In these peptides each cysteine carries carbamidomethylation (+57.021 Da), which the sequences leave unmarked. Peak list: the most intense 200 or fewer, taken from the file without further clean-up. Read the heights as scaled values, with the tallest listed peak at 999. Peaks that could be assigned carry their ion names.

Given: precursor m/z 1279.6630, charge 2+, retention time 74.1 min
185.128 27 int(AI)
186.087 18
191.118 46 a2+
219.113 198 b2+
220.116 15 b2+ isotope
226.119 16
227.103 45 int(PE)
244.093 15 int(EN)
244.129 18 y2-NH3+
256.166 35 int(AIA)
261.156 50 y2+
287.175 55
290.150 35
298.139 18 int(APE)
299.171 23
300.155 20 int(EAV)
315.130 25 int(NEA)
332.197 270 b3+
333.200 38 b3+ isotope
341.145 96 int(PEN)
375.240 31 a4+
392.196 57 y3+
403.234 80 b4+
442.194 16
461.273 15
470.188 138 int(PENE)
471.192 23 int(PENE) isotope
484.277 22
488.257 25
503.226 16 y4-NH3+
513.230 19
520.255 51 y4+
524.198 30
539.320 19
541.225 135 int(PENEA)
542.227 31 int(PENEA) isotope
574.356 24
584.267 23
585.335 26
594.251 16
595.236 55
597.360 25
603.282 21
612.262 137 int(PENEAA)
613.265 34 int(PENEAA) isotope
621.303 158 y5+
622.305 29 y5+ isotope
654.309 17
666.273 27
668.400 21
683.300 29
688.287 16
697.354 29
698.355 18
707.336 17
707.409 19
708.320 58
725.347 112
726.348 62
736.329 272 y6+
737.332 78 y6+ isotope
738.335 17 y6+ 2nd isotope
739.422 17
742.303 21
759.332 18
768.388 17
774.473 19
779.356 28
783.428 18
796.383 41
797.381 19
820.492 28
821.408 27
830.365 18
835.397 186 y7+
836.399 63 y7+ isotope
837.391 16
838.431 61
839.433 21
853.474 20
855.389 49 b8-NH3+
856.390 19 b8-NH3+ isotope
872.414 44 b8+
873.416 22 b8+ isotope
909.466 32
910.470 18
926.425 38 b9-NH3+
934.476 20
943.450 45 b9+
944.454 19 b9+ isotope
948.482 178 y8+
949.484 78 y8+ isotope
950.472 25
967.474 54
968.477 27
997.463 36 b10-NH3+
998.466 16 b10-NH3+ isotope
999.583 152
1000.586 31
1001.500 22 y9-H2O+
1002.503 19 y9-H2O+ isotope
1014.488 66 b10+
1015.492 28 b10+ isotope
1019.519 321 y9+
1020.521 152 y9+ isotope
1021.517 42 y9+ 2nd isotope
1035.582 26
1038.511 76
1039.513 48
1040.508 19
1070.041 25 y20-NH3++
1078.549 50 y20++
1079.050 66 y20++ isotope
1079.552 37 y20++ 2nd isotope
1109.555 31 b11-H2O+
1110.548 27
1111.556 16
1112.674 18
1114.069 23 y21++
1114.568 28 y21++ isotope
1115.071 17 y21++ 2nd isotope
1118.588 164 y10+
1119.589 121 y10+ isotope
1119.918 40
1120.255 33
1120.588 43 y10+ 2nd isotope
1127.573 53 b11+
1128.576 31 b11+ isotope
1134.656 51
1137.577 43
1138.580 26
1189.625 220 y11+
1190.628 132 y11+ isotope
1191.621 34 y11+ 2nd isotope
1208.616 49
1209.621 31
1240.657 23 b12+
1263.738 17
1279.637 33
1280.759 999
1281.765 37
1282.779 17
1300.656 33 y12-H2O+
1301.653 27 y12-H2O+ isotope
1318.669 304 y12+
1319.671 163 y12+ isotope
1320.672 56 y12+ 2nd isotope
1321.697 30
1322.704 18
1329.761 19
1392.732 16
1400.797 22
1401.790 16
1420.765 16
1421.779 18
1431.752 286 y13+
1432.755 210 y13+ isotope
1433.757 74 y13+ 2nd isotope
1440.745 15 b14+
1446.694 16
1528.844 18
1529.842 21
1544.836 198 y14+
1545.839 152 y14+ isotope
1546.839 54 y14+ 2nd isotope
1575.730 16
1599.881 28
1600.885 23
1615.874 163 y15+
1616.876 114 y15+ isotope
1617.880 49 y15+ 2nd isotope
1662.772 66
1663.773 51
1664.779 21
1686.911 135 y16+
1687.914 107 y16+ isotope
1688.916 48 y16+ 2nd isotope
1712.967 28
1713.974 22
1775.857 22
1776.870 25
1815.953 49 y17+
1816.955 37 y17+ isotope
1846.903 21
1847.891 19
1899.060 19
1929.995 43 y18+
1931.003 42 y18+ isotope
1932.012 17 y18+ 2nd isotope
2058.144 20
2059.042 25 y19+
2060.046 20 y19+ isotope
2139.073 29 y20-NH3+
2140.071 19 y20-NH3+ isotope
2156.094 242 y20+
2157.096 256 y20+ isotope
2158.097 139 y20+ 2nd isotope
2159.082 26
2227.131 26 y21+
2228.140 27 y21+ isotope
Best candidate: FAIAPENEAALLEAVALVDTQMNK (prob. 0.99)
Chemical formula: C113H184N28O37S | Calculated monoisotopic mass: 2557.3098 Da | Backbone bonds with an ion: 21 of 23 | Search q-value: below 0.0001 | Protein: Cell division protein ZapA (H16_A2974, Q0K7H1) | Residues: 17-40 | Species: Cupriavidus necator | Order taken from the database: F1-A2, N23-K24

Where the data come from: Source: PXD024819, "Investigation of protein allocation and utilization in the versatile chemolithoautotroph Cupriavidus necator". Sample source (organism): Cupriavidus necator H16. Bead-beating lysis in urea/TEAB, DTT reduction, chloroacetamide alkylation, Lys-C and trypsin digestion, SPE cleanup; nanoLC C18 (50 cm) 90 min gradient on Q Exactive HF, data-dependent top-8 acquisition, label-free. The sample: strain: H16 (DSM 428); genome: GCA_000009285.2; material: whole cells; setting: chemostat steady state; medium: minimal medium, ammonium limitation (fructose carbon source); dilution rate: 0.20 per hour. The digestion used trypsin. The instrument was Q Exactive HF, and the fragmentation method was HCD.